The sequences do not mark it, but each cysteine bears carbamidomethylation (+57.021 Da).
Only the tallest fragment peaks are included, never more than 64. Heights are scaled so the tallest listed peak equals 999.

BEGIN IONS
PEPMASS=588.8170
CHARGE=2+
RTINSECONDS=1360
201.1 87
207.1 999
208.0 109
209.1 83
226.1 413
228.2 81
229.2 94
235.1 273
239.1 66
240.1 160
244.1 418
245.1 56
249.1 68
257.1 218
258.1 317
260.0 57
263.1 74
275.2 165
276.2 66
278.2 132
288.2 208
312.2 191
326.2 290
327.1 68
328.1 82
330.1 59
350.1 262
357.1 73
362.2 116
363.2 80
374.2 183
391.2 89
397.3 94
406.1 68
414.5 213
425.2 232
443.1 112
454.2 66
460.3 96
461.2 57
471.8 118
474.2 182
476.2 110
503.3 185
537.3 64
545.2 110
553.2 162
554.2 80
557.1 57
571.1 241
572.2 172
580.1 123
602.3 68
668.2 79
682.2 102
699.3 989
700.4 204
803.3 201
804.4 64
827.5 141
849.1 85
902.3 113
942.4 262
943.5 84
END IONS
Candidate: SFDKPVEVQK [0.99]
Precursor error: +0.7 ppm
Share of listed intensity explained: 49%
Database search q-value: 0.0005
Source protein: Dihydrolipoyllysine-residue succinyltransferase component of 2-oxoglutarate dehydrogenase complex (odhB, P16263)
Organism: Bacillus subtilis
Observed mass: 1175.619 Da
Peptide ends: one end was not made by the enzyme
Fragment matches:
mz,ion
275.2,y2
374.2,y3
503.3,y4
602.3,y5
699.3,y6
827.5,y7
942.4,y8
471.8,y8++
235.1,b2
350.1,b3
803.3,b7
902.3,b8
257.1,y2-H2O
258.1,y2-NH3
357.1,y3-NH3
460.3,b4-H2O
207.1,a2
580.1,precursor-H2O++
700.4,y6 iso1
804.4,b7 iso1
943.5,y8 iso1

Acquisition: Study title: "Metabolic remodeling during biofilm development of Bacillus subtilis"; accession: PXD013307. Source organism: Bacillus subtilis subsp. subtilis NCIB 3610 = ATCC 6051 = DSM 10. Protease: trypsin. The data were collected using HCD fragmentation. Fragment masses are of low resolution, good to about 0.5 m/z.